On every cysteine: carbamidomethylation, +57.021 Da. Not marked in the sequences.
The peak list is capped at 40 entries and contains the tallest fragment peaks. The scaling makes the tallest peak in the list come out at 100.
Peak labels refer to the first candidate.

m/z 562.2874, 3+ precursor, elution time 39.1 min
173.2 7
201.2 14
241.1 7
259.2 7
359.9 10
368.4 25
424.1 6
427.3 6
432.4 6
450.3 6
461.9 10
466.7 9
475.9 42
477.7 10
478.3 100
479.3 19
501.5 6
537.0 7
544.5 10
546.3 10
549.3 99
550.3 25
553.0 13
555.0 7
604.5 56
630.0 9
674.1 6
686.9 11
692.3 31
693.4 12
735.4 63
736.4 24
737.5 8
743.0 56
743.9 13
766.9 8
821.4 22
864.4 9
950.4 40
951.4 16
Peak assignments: 478.3 = y4 | 549.3 = y5 +A | 735.4 = y6 +W | 368.4 = y6^2+ | 864.4 = y7 +E | 450.3 = b4 | 692.3 = b6 +LE | 821.4 = b7 +E | 950.4 = b8 +E | 475.9 = b8^2+ | 604.5 = b10^2+ +WA | 546.3 = b5-NH3 | 466.7 = b8-H2O^2+ | 479.3 = y4 iso1 | 550.3 = y5 iso1 | 693.4 = b6 iso1 | 736.4 = y6 iso1 | 951.4 = b8 iso1
First choice: K(+6)GEELEEEWAPVEK(+6)
Conf.: 99%
Chemical formula: C62[13C]12H113N17O27; Theoretical neutral mass: 1683.8394 Da; Precursor mass error: +0.6 ppm; Share of listed intensity explained: 72%; Backbone bonds with an ion: 6 of 13; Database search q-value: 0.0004; From protein: Adipocyte enhancer-binding protein 1 (Aebp1, Q640N1); Residues whose order the peaks leave open: K1-E4, L5-E6, P11-K14

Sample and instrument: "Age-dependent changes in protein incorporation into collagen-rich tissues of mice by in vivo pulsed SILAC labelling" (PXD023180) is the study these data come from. The material is from Mus musculus. Recorded for this sample: treatment: pulsed SILAC heavy lysine diet. Proteins were subjected to digestion with trypsin. Fragmentation | CID. Fragment tolerance: 0.5 m/z.